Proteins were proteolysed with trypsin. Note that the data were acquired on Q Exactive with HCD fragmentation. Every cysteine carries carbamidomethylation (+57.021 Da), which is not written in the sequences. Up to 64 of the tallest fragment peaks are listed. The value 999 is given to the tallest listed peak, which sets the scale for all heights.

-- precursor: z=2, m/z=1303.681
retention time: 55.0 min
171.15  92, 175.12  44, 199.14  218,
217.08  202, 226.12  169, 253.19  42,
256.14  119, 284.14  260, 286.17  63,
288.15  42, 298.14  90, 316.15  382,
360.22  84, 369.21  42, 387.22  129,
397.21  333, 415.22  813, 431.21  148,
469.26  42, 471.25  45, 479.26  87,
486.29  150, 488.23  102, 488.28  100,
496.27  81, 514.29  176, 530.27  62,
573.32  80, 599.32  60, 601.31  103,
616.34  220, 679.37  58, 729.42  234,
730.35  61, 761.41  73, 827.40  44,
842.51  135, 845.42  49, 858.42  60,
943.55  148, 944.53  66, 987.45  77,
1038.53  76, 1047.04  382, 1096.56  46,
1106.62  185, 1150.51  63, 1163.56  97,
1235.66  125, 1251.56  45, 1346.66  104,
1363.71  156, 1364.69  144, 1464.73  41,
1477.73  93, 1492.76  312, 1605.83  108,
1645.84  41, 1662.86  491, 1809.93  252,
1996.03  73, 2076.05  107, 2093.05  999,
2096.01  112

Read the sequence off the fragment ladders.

For precursor m/z 1303.681 and charge 2+: neutral mass 2605.347 Da.

Start at 19.018 (water plus a proton) and follow the y series from the C-terminus:
y? 360.22: +341.20 = unidentified residues
y? 488.28: +128.06 = Q
y? 616.34: +128.06 = Q
y? 729.42: +113.08 = L/I
y? 842.51: +113.09 = L/I
y? 943.55: +101.04 = T
y? 1106.62: +163.07 = Y
y? 1235.66: +129.04 = E
y? 1363.71: +128.05 = Q
y? 1492.76: +129.05 = E
y? 1605.83: +113.07 = L/I
y? 1662.86: +57.03 = G
y? 1809.93: +147.07 = F
y? 1996.03: +186.10 = W
The gap from the last y ion to the whole peptide (MH+) is 610.32, which corresponds to unidentified residues

Reading the b ions from the N-terminus, with a proton (1.007) as the start:
b2 199.14: +198.13 = perhaps V + V
b3 286.17: +87.03 = S
b4 415.22: +129.05 = E
b5 514.29: +99.07 = V

The complement of y 1996.03 lies 97.04 from b 514.29: P

These steps get as far as [gap 198.13]SEVPWFGLEQEYTLLQQ[gap 341.20], leaving the gaps open. Any L could be I.

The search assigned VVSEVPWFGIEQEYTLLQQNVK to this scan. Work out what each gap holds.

198.13: VV, 198.137 by calculation
341.20: NVK, 341.206 by calculation
Calculated mass 2605.343 Da; observed 2605.347 Da.

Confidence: 99%
Identified fragments: y17+ at 2093.05, b4+ at 415.22, y14+ at 1662.86, internal-VSE at 316.15, y17++ at 1047.04, b4-H2O+ at 397.21, y12+ at 1492.76, internal-PW at 284.14, y15+ at 1809.93, y6+ at 729.42, y5+ at 616.34, b2+ at 199.14, internal-SE at 217.08, y9+ at 1106.62, b5+ at 514.29, y11+ at 1363.71, a5+ at 486.29, y8+ at 943.55, internal-PWF at 431.21, y7+ at 842.51, a4+ at 387.22, y10+ at 1235.66, internal-PW-CO at 256.14, y13+ at 1605.83, y17-NH3+ at 2076.05, internal-PWFGI at 601.31, internal-PWFG at 488.23, y4+ at 488.28, a2+ at 171.15, internal-VSE-H2O at 298.14, y3+ at 360.22, b5-H2O+ at 496.27, y17-NH3++ at 1038.53, y16+ at 1996.03, b3+ at 286.17, internal-VPWF at 530.27, internal-PWFGIE at 730.35, y18++ at 1096.56, y4-NH3+ at 471.25, y14-NH3+ at 1645.84